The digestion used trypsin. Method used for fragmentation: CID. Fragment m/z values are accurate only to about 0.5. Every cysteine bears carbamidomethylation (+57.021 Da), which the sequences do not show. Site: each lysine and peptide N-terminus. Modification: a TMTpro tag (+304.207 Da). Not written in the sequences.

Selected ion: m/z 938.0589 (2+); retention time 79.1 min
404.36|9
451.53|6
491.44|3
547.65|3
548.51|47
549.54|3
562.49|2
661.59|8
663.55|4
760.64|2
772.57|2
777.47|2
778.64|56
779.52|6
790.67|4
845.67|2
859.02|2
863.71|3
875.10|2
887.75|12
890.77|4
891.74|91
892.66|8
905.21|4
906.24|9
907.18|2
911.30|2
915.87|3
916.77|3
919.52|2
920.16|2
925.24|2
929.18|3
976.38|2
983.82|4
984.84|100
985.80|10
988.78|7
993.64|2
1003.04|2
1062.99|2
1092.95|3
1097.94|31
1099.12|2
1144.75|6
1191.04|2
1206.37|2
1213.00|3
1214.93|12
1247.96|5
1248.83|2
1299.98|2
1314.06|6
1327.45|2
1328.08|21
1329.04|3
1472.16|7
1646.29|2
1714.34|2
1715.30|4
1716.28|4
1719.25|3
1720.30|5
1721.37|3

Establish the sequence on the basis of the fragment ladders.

The precursor m/z of 938.0589 at charge 2+ translates to a neutral mass of 1874.103 Da.

From the C-terminus, the y series, with water plus one proton (19.018) as its origin:
y1 451.53: +432.51 = K(+304.21)
y2 548.51: +96.98 = P
y3 661.59: +113.08 = L/I
y4 790.67: +129.08 = E
y5 887.75: +97.08 = P
y6 984.84: +97.09 = P
y7 1097.94: +113.10 = L/I
y8 1213.00: +115.06 = D
y9 1314.06: +101.06 = T
y11 1472.16: +158.10 = a gap that may be A + S, or G + T (this step gives no order)
Mass difference, last y ion to MH+: 402.95 = V with the terminal +304.21

b series from the N-terminal end, starting value H+ (1.007):
b1 404.36: +403.35 = V with the terminal +304.21
b2 491.44: +87.08 = S
b3 562.49: +71.05 = A
b4 663.55: +101.06 = T
b5 778.64: +115.09 = D
b6 891.74: +113.10 = L/I
b7 988.78: +97.04 = P
b9 1214.93: +226.15 = a gap that may be E + P, or L/I + L/I (this step gives no order)
b10 1328.08: +113.15 = L/I
Delta mass, final b ion to full peptide (MH+ minus water): 529.02 = a gap that may be K(+304.21) + P (this step gives no order)

The matched peptide reads VSATDLPPELPK and has a calculated mass of 1874.101 Da. Note that the steps do not separate L from I.

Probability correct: 99%
Fragment assignments: 984.84 (y6); 891.74 (b6); 778.64 (b5); 548.51 (y2); 1097.94 (y7); 1328.08 (b10); 887.75 (y5); 1214.93 (b9); 985.80 (y6 iso1); 404.36 (b1); 892.66 (b6 iso1); 661.59 (y3); 1472.16 (y11); 988.78 (b7); 779.52 (b5 iso1); 1314.06 (y9); 451.53 (y1); 663.55 (b4); 790.67 (y4); 491.44 (b2); 929.18 (p-H2O^2); 863.71 (a6); 1213.00 (y8); 1329.04 (b10 iso1); 760.64 (b5-H2O); 562.49 (b3); 1099.12 (y7 iso1)